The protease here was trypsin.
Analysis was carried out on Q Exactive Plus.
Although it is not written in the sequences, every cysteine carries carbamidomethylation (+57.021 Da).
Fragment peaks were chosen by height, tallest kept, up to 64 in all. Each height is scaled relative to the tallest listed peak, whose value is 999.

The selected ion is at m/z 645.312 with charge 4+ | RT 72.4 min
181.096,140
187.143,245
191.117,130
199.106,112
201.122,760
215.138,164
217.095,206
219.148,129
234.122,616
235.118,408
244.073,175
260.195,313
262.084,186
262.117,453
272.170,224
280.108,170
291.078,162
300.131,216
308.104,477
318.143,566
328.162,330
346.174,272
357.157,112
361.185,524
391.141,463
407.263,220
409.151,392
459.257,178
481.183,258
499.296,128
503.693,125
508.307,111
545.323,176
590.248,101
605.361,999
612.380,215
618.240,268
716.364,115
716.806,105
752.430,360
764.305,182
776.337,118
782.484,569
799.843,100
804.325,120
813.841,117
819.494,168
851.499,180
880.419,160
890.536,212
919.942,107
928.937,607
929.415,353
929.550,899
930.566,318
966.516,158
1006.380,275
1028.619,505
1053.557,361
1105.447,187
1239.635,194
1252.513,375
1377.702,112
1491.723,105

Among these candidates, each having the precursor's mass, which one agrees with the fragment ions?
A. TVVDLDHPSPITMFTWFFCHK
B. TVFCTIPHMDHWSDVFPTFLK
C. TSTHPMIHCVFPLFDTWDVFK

Select B (TVFCTIPHMDHWSDVFPTFLK). Totals of matched b and y ions: 1 for A, 13 for B and 0 for C.

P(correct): 99%
Peak labels:
201.122 → b_2
260.195 → y_2
328.162 → internal FPT-H2O
346.174 → internal FPT
391.141 → internal FCT-H2O
407.263 → y_3
409.151 → internal FCT
459.257 → internal PTFL
481.183 → internal PHMD
508.307 → y_4
605.361 → y_5
618.240 → internal PHMDH
752.430 → y_6
804.325 → internal PHMDHW
851.499 → y_7
880.419 → y_14++
928.937 → y_15++
966.516 → y_8
1053.557 → y_9
1239.635 → y_10
1491.723 → y_12
Further peaks fit a co-eluting peptide: NFVFGLLQVPR (2+), giving b_2 262.117, y_2 272.170, b_3 361.185, y_4 499.296, y_5 612.380, y_7 782.484, y_8 929.550, y_9 1028.619